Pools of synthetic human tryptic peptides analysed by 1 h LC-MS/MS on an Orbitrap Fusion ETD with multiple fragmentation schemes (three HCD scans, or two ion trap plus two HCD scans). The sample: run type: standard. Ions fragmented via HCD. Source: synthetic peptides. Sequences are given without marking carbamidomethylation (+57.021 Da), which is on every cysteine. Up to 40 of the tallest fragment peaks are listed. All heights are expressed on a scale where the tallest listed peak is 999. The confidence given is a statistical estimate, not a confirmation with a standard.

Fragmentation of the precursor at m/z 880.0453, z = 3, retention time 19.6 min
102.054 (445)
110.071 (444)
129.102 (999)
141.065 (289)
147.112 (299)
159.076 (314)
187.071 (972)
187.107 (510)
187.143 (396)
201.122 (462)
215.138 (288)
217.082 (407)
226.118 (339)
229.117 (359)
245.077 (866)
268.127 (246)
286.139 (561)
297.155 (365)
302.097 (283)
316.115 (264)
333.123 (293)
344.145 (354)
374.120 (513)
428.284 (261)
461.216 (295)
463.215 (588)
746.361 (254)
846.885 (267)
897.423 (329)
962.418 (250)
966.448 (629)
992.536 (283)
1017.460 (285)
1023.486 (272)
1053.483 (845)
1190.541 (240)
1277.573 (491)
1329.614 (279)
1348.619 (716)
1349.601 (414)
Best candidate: ADVEDGEETCALASHSGSSGSKSGGDK
Confidence: highly likely
Could also be: n/a
Calculated mass: 2637.1096 Da; Matched intensity: 67%; Backbone bonds with an ion: 10 of 26; Precursor neutral mass: 2637.114 Da; Order not shown by the fragments: A1-D2, E4-T9, C10-L12, G17-K22, S23-D26
Peak assignments: [(102.05, "Imm-E"), (110.07, "Imm-H"), (129.10, "y1-H2O+"), (147.11, "y1+"), (159.08, "a2+"), (187.07, "b2+"), (201.12, "int(VE-CO)"), (217.08, "int(ED-CO)"), (229.12, "int(VE)"), (245.08, "int(ED)"), (268.13, "b3-H2O+"), (286.14, "b3+"), (302.10, "int(EDG)"), (316.12, "int(GEE)"), (333.12, "int(TCA)"), (344.15, "int(DVE)"), (463.22, "y5+"), (846.89, "y18++"), (966.45, "y11+"), (1053.48, "y12+"), (1190.54, "y13+"), (1277.57, "y14+"), (1348.62, "y15+")]